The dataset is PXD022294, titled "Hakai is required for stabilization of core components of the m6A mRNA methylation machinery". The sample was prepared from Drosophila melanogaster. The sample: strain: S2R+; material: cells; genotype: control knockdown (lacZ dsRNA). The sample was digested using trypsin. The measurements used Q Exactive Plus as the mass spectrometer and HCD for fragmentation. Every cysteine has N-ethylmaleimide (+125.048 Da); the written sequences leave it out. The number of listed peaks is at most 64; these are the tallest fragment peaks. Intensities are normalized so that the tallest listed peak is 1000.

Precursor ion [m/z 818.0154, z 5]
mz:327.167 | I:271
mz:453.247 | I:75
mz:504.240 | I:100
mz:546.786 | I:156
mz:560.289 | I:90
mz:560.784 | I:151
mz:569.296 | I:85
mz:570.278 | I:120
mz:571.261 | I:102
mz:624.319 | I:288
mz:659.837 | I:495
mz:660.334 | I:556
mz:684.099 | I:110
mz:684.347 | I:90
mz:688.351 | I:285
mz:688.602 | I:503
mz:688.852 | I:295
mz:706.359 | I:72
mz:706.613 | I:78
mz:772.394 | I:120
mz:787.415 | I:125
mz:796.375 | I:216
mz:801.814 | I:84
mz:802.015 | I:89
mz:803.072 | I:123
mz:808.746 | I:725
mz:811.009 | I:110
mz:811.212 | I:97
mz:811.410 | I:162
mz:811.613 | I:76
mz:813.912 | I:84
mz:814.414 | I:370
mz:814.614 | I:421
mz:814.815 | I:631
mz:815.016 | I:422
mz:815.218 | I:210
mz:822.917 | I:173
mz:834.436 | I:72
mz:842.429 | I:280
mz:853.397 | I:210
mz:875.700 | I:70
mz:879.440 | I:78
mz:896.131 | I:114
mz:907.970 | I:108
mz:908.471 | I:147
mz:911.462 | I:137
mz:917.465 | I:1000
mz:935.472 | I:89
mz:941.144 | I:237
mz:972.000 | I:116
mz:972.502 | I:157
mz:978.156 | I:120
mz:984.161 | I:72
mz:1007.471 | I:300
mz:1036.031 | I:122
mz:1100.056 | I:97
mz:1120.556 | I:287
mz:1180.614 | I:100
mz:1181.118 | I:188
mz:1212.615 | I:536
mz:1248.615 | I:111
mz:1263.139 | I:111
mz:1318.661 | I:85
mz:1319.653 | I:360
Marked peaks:
y15++ 834.44
y16++ +F 907.97
y17++ +Q 972.00
y18++ +Q 1036.03
y19++ +Q 1100.06
y21++ +PQ 1212.62
y21+++ 808.75
y22++ +T 1263.14
y22+++ 842.43
y24+++ +PQ 917.47
y25+++ +A 941.14
b11++ 569.30
y21-CH4SO++ 1180.61
b5-H2O+ 570.28
b5-NH3+ 571.26
b7-NH3+ 796.38
b8-NH3+ 853.40
b10-NH3+ 1007.47
b10-NH3++ 504.24
b11-NH3+ 1120.56
b11-H2O++ 560.29
b11-NH3++ 560.78
b12-NH3+ 1248.62
b12-H2O++ 624.32
b13-H2O+ 1318.66
b13-NH3+ 1319.65
b13-H2O++ 659.84
b13-NH3++ 660.33
b15-H2O++ 772.39
b16-H2O++ 822.92
b18-H2O++ 935.47
precursor-H2O^5 814.41
precursor-NH3^5 814.61
internal-PQT 327.17
precursor-NH3^5 13C 814.82
precursor-NH3^5 13C2 815.02
precursor-NH3^5 13C3 815.22
y16++ 13C 908.47
y17++ 13C 972.50
y21-CH4SO++ 13C 1181.12
Call: QPPQHPQGPGIQAPQTPQQQQFM[Oxidation]QHSRPLAEVLGTGR [90%]
Mods: oxidation on M23 | Molecular formula: C176H277N57O54S | Share of listed intensity explained: 76% | Species: Drosophila melanogaster | Order not fixed by the main ion series: Q1-I11, P14-Q15, P17-Q18, M23-R37